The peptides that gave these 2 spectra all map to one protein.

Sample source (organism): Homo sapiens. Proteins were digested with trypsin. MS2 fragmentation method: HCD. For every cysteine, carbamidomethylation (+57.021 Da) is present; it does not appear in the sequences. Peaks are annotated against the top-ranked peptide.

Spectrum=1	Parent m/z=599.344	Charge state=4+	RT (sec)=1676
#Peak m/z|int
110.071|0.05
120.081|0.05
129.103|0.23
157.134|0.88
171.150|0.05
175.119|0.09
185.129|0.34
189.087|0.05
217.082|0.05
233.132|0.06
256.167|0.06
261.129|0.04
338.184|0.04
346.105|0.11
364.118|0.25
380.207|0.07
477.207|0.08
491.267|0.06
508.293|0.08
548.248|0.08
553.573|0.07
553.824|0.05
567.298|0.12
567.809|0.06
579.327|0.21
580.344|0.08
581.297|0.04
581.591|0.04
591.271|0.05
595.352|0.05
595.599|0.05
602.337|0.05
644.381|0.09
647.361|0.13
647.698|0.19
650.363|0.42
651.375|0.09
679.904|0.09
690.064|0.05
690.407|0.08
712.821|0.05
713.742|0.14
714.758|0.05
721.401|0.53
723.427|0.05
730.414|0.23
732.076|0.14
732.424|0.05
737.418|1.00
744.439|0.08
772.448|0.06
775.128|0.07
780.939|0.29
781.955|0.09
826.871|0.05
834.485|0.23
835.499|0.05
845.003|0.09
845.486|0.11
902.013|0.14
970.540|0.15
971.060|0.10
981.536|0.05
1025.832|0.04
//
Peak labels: y1 +R (175.119) | y9^2 (580.344) | y10^2 +Q (644.381) | y12^2 +TA (730.414) | y13^2 +T (780.939) | y15^2 +NK (902.013) | y16^2 +H (970.540) | y16^3 (647.361) | y17^3 +K (690.064) | y18^3 +A (713.742) | y19^3 +A (737.418) | y20^4 +I (581.591) | b2 +AI (185.129) | b3 +A (256.167) | b8 (834.485) | y12-H2O^2 (721.401) | b15-NH3^2 (772.448) | a2 (157.134) | KHN internal (380.207) | H immonium (110.071) | F immonium (120.081) | y16^3 isotope (647.698)
First choice: AIAAKHNKTTAQVLIRFPMQR
Match probability: 0.99

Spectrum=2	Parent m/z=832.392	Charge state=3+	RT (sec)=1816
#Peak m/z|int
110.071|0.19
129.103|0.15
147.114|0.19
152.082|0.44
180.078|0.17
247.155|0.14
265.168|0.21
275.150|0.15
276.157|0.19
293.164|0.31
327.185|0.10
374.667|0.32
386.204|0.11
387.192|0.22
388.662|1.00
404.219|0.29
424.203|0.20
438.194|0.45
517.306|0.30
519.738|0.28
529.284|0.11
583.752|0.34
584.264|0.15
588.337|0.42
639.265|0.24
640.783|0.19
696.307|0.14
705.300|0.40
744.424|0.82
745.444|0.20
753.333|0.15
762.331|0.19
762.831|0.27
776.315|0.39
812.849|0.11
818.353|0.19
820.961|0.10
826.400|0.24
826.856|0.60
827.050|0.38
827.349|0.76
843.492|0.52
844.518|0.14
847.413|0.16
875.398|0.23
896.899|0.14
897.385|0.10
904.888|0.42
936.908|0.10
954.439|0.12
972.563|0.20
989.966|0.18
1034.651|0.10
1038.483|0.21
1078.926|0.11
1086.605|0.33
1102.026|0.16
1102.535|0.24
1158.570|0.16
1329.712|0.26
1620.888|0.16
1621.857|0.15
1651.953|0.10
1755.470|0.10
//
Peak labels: y1 +K (147.114) | y2 +E (276.157) | y3 +Q (404.219) | y4 +I (517.306) | y5 +A (588.337) | y7 +GV (744.424) | y8 +V (843.492) | y10 +NE (1086.605) | y19^2 (1102.026) | y20^2 +I (1158.570) | b1 +(+42.01)-H (180.078) | b2 +I (293.164) | b5 +DCA (639.265) | b6 +H (776.315) | b6^2 (388.662) | b7 +V (875.398) | b7^2 (438.194) | b8^2 +Y (519.738) | b9^2 +Q (583.752) | b10^2 +N (640.783) | b11^2 +E (705.300) | b12^2 +N (762.331) | b13^2 +E (826.856) | b15^2 +VG (904.888) | b16^2 +V (954.439) | y1-H2O (129.103) | y3-H2O (386.204) | y3-NH3 (387.192) | b2-H2O (275.150) | b11-H2O^2 (696.307) | b12-H2O^2 (753.333) | a1 (152.082) | a2 (265.168) | precursor-H2O^3 (826.400) | H immonium (110.071) | b12^2 isotope (762.831) | y19^2 isotope (1102.535)
First choice: (+42.01)-HIDCAHVYQNENEVGVAIQEK
Match probability: 0.99

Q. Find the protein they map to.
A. Aldo-keto reductase family 1 member B1 (AKR1B1, P15121).

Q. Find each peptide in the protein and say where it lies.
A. HIDCAHVYQNENEVGVAIQEK (42-62), AIAAKHNKTTAQVLIRFPMQR (236-256).

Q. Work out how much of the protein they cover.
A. They cover 42 of 316 residues (13%).